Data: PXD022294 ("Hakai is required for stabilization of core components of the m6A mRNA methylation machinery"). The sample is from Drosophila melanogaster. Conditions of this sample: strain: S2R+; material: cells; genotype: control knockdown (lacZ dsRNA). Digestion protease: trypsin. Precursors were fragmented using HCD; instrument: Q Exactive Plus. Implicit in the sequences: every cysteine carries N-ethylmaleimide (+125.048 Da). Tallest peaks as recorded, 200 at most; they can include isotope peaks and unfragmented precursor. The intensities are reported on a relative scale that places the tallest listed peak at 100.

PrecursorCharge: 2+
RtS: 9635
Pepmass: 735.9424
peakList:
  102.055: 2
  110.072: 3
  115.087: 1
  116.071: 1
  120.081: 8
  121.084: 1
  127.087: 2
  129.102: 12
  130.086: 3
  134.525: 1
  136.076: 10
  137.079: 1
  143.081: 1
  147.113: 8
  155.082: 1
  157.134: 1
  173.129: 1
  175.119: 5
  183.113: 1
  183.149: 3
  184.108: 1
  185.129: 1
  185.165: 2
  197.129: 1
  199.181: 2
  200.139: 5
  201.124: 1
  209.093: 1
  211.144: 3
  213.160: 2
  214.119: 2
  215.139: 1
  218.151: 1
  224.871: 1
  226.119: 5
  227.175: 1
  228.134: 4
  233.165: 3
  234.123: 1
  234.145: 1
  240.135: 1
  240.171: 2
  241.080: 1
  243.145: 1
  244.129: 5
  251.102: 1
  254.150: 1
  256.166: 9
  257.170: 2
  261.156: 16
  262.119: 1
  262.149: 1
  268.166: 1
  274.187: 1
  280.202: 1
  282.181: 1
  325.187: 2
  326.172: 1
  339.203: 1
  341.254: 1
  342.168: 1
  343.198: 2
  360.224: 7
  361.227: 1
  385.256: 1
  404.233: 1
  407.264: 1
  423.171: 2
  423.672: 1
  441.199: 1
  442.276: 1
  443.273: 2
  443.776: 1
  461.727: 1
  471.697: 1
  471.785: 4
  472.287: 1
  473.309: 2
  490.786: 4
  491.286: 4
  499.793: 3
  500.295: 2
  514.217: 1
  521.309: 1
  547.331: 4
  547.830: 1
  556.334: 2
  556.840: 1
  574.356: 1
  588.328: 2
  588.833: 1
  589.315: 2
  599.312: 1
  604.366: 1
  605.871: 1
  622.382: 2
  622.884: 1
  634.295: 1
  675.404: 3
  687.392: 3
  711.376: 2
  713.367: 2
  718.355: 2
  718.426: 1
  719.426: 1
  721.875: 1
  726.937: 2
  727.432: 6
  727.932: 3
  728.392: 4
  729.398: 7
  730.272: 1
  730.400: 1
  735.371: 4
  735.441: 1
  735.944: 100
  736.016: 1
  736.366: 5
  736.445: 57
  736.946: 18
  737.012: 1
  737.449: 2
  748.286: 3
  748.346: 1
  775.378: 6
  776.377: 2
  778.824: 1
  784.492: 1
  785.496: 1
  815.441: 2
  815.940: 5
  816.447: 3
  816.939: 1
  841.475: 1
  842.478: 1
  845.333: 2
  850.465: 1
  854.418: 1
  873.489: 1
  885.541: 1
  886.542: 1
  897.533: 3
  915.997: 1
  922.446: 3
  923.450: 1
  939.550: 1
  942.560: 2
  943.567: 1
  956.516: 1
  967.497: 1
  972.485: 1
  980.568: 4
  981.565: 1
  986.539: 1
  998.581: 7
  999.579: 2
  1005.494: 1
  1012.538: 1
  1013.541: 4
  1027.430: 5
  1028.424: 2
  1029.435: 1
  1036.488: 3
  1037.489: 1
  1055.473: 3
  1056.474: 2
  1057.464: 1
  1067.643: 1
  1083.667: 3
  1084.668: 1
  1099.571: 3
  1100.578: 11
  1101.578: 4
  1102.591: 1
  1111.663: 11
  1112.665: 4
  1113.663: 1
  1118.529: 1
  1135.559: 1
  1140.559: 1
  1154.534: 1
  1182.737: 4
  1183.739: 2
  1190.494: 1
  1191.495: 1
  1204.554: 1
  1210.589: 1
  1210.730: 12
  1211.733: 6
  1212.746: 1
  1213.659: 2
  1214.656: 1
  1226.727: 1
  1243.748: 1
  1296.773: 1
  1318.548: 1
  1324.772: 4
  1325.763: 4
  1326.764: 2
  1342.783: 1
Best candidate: NLGFRVPLTIVNK, probability 99%
Modified residues: none; Elemental formula: C68H115N19O17; Share of listed intensity explained: 60%; Bonds covered: 8 of 12; Source protein: Dynein heavy chain, cytoplasmic (Dhc64C, P37276); Species: Drosophila melanogaster
Explained peaks: immonium F = 120.08, immonium F iso1 = 121.08, y1-H2O = 129.10, y1-NH3 = 130.09, y1 = 147.11, int PL-CO = 183.15, int IV-CO = 185.17, int VP = 197.13, a2 = 200.14, int PL = 211.14, int IV = 213.16, int VN = 214.12, int LT = 215.14, b2 = 228.13, y2-H2O = 243.15, y2-NH3 = 244.13, y2 = 261.16, y3-NH3 = 343.20, y3 = 360.22, y3 iso1 = 361.23, y4 = 473.31, b9-H2O²⁺ = 490.79, b9-H2O²⁺ iso1 = 491.29, b9²⁺ = 499.79, int FRVP = 500.30, b10-H2O²⁺ = 547.33, b10-H2O²⁺ iso1 = 547.83, b10²⁺ = 556.33, b10²⁺ iso1 = 556.84, y5 = 574.36, b5 = 588.33, b11²⁺ = 605.87, y11²⁺ = 622.38, y11²⁺ iso1 = 622.88, b6 = 687.39, p-H2O²⁺ = 726.94, p-NH3²⁺ = 727.43, p-NH3²⁺ iso1 = 727.93, p²⁺ = 735.94, p²⁺ iso1 = 736.45, p²⁺ iso2 = 736.95, p²⁺ iso3 = 737.45, y7 = 784.49, y7 iso1 = 785.50, b8 = 897.53, b9-H2O = 980.57, b9-H2O iso1 = 981.57, b9 = 998.58, b9 iso1 = 999.58, a10 = 1083.67, a10 iso1 = 1084.67, b10 = 1111.66, b10 iso1 = 1112.67, b10 iso2 = 1113.66, a11 = 1182.74, a11 iso1 = 1183.74, b11 = 1210.73, b11 iso1 = 1211.73, b11 iso2 = 1212.75, y11-NH3 = 1226.73, y11 = 1243.75, a12 = 1296.77, b12 = 1324.77